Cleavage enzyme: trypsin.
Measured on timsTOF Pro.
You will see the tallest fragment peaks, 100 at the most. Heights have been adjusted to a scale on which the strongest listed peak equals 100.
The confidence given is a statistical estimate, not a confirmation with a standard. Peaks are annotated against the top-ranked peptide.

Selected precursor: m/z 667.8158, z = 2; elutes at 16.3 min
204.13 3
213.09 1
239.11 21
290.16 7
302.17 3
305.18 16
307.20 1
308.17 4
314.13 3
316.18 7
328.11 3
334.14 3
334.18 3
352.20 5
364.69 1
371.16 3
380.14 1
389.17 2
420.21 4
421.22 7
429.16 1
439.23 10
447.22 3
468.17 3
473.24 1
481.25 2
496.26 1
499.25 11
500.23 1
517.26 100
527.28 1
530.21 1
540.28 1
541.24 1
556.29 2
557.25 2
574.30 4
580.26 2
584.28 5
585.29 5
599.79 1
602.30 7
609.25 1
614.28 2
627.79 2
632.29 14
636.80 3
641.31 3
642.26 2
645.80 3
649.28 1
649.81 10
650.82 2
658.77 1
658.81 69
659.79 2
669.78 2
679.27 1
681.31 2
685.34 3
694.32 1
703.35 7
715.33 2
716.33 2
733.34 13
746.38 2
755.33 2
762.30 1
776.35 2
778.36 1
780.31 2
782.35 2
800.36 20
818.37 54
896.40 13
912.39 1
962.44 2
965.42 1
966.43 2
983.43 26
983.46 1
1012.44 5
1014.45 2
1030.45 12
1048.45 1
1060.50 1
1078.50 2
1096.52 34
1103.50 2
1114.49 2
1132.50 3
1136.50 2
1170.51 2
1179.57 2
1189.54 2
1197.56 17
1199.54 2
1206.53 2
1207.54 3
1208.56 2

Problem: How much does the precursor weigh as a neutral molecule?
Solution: A neutral mass of 1333.617 Da follows from (m/z − 1.00728) × 2.

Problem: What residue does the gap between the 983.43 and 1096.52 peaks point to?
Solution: The observed gap, 113.09, agrees with the residue mass of leucine or isoleucine (L/I), 113.08.

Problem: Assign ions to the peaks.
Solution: 204.13 y2; 305.18 y3; 420.21 y4; 517.26 y5; 632.29 y6; 733.34 y7; 896.40 y8; 983.43 y9; 1096.52 y10; 1197.56 y11; 239.11 b2; 352.20 b3; 439.23 b4; 602.30 b5; 703.35 b6; 818.37 b7; 1030.45 b9; 499.25 y5-H2O; 500.23 y5-NH3; 614.28 y6-H2O; 715.33 y7-H2O; 965.42 y9-H2O; 1078.50 y10-H2O; 1179.57 y11-H2O; 334.18 b3-H2O; 421.22 b4-H2O; 584.28 b5-H2O; 685.34 b6-H2O; 800.36 b7-H2O; 1012.44 b9-H2O; 557.25 b10-H2O++; 1170.51 b11-H2O; 574.30 a5; 658.81 precursor-H2O++; 302.17 internal TLS; 314.13 internal TDP; 328.11 internal DPD; 371.16 internal PDTG; 429.16 internal TDPD

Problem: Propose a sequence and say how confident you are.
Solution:
1. HTLSYTDPDTGK, 99%

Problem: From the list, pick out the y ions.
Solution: y2, y3, y4, y5, y6, y7, y8, y9, y10 and y11.

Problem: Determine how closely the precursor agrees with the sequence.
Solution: Against the calculated m/z of 667.8148, the error is +1.5 ppm.